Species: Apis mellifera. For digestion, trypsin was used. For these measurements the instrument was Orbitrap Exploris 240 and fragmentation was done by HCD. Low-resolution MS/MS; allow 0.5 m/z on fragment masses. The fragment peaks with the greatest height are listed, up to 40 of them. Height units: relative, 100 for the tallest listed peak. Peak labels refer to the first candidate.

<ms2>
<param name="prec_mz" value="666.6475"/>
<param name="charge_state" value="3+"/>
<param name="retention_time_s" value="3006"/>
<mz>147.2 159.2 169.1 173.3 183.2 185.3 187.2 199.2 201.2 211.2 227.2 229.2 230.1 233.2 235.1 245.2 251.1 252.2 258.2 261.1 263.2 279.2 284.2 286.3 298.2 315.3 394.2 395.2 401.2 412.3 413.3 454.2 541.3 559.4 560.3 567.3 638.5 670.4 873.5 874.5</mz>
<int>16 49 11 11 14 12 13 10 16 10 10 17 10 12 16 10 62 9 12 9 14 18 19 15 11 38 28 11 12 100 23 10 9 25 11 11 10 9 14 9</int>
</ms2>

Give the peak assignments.
* 147.2 = y1
* 315.3 = y3
* 412.3 = y4
* 559.4 = y5
* 873.5 = y7
* 279.2 = b2
* 394.2 = b3
* 298.2 = y3-NH3
* 670.4 = y6-NH3
* 261.1 = b2-H2O
* 251.1 = a2
* 541.3 = b4 or y5-H2O
* 159.2 = imm W
* 413.3 = y4+i
* 560.3 = y5+i
* 874.5 = y7+i

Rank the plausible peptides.
DYDFDGIDLAWQFPPAK - near certain, 99%

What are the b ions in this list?
b2 and b3.

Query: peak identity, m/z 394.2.
The ion b3 accounts for m/z 394.2: the first 3 residues (DYD), charge 1+.

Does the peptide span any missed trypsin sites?
It has none.